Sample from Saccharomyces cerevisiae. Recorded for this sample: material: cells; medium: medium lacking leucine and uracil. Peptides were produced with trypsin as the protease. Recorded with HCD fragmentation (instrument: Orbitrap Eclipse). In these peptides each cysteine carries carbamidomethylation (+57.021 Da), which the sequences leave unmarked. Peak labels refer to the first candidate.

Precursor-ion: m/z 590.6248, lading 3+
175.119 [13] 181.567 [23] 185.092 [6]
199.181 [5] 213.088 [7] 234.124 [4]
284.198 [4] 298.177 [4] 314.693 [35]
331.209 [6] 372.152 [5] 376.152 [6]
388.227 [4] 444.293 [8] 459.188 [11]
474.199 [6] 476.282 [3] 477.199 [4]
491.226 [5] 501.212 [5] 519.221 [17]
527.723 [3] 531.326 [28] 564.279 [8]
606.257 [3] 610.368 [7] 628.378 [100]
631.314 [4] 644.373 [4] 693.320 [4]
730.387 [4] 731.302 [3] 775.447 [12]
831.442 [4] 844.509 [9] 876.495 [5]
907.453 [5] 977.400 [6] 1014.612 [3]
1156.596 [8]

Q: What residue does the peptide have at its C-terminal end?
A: That is arginine (R).

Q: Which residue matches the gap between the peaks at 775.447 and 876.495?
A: A difference of 101.048 is observed; it matches threonine (T), residue mass 101.048.

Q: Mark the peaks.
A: y1 (175.119) | internal-PS (185.092) | internal-PD (213.088) | internal-PSI (298.177) | y6²⁺ (314.693) | y3 (331.209) | b4 (372.152) | internal-PDY (376.152) | y7²⁺ (388.227) | y4 (444.293) | internal-NFPD (474.199) | internal-PDYT (477.199) | a5 (491.226) | b5-H2O (501.212) | b5 (519.221) | y5 (531.326) | y6-H2O (610.368) | y6 (628.378) | b7 (731.302) | y7 (775.447) | y8 (876.495) | b9-H2O (977.400)

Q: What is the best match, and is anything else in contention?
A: AGENFPDYTFPSIVGR (99%)

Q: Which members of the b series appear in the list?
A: b4, b5 and b7.

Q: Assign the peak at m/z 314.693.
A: m/z 314.693, ion y6²⁺, the last 6 residues (PSIVGR), charge 2+.

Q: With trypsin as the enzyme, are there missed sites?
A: Zero missed sites.